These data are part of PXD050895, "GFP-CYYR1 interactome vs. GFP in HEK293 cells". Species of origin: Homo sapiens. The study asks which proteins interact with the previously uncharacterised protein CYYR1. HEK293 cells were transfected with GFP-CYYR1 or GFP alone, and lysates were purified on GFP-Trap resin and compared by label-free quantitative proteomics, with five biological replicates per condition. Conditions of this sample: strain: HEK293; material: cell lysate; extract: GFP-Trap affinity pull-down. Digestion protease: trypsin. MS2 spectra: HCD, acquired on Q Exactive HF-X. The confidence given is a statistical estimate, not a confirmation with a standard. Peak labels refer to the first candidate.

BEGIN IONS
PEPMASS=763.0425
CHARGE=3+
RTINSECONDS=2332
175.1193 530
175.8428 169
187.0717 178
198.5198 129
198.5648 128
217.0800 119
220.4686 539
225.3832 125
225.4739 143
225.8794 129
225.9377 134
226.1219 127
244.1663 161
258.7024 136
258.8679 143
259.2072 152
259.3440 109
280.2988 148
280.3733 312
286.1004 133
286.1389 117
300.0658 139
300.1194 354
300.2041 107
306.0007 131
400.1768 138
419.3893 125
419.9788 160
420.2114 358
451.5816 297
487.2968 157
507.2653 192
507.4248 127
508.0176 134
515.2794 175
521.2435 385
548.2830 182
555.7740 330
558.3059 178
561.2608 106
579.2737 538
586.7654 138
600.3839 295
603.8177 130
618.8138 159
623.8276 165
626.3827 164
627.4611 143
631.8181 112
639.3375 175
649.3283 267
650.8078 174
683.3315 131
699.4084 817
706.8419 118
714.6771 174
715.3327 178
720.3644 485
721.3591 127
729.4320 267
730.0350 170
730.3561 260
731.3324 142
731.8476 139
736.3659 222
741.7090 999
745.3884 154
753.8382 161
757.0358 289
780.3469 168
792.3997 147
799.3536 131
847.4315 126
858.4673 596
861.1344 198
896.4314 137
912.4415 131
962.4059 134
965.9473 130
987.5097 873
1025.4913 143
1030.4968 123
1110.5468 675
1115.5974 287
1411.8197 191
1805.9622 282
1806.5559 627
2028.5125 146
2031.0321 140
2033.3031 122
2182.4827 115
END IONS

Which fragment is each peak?
mz,ion
175.1193,y1 +R
487.2968,y4 +AQL
600.3839,y5 +I
729.4320,y6 +E
858.4673,y7 +E
987.5097,y8 +E
1115.5974,y9 +K
558.3059,y9++
623.8276,y10++ +M
799.3536,b6
400.1768,b6++
912.4415,b7 +L
521.2435,b8++ +E
586.7654,b9++ +M
650.8078,b10++ +K
715.3327,b11++ +E
741.7090,precursor-CH4SO+++
757.0358,precursor-H2O+++

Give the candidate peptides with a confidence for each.
RQM(+15.99)HETLEMKEEEIAQLR
Certainty: 99%

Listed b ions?
b6, b7, b8, b9, b10 and b11.

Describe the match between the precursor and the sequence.
Calculated m/z: 763.0438; error: -1.7 ppm.

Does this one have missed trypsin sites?
Missed cleavage count: 2; located after R1 and K10.

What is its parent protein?
Golgin subfamily A member 4 (GOLGA4, Q13439), residues 371 to 388.